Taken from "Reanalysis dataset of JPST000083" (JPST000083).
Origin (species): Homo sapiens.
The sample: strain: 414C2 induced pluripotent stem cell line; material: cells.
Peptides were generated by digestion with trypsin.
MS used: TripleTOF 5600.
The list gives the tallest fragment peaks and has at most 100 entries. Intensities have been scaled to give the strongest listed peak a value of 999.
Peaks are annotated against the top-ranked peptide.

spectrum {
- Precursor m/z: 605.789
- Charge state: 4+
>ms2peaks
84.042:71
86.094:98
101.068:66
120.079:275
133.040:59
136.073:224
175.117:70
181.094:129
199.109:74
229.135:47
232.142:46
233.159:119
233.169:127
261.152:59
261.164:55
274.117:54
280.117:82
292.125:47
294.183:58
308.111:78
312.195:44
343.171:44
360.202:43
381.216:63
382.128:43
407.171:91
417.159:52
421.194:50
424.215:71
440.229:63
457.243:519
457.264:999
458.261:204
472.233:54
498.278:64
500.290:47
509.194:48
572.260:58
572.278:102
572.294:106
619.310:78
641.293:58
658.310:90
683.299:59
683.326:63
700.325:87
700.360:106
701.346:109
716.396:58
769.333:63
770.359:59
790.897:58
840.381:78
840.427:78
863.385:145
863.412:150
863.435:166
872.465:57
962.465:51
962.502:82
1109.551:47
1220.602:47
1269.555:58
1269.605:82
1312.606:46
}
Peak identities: imm L/I (86.094), imm F (120.079), imm Y (136.073), y1 (175.117), y2 (232.142), a2 (233.169), b2 (261.164), y3-NH3 (343.171), y3 (360.202), int. C[Carbamidomethyl]FV (407.171), int. IC[Carbamidomethyl]F (421.194), y4-NH3 (440.229), y4 (457.243), y5 (572.278), y6-NH3 (683.299), y11-NH3^2 (683.326), y6 (700.325), b6 (769.333), b7 (840.381), y7 (863.412), y8 (962.465), y9 (1109.551), y10 (1269.555)
Interpretation: FLYGC[Carbamidomethyl]QAPTIC[Carbamidomethyl]FVYQDPQGR
Match confidence: very high, 99%
Modified residues: carbamidomethylation on C5 and carbamidomethylation on C11
Molecular formula: C109H158N28O31S2
Bonds covered: 13 of 19
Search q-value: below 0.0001
Species: Homo sapiens
Measured neutral mass: 2419.127 Da